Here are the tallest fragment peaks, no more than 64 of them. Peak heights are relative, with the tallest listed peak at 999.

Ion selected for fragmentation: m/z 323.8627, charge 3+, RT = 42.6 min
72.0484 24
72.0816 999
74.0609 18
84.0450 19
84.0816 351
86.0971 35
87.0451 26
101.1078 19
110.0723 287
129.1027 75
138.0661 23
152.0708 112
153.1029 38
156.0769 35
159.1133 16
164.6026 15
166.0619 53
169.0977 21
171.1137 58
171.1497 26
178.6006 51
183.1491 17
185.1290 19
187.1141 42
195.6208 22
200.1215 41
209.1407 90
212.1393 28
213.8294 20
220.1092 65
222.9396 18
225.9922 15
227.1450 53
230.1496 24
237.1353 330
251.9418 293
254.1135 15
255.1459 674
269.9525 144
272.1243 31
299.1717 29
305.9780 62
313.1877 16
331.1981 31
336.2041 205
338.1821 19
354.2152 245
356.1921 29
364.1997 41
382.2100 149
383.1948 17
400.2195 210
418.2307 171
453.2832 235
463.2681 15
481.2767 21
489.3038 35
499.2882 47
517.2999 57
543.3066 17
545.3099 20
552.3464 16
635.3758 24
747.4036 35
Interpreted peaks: y2 +HV 255.1459; y3 +V 354.2152; y4 +V 453.2832; y4 2+ 227.1450; y5 +V 552.3464; b2 +KT 230.1496; b3 +T 331.1981; b4 +S 418.2307; b5 +V 517.2999; y2-H2O 237.1353; y3-H2O 336.2041; b2-H2O 212.1393; b3-H2O 313.1877; b4-H2O 400.2195; b5-H2O 499.2882; a1 101.1078; a5 489.3038; imm. V 72.0816; imm. T 74.0609; imm. K-NH3 84.0816; imm. H 110.0723
Candidates, best first:
* KTTSVVVHV, 0.99
Mods: none
Cleavages seen: 6 of 8
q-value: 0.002
Source protein: Hemicentin-1 (HMCN1, Q96RW7)
Location: 971-979
Taxon: Homo sapiens
Observed mass: 968.566 Da
Order taken from the database: K1-T2, H8-V9

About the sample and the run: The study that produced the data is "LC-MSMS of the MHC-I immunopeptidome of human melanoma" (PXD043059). Taxon: Homo sapiens. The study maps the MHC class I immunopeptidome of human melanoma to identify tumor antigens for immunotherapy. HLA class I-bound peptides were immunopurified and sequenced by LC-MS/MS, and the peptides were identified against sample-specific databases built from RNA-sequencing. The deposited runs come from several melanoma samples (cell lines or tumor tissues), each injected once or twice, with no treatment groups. Sample conditions: extract: MHC class I immunoprecipitated peptides. Digestion enzyme: none used. Instrument used: orbitrap.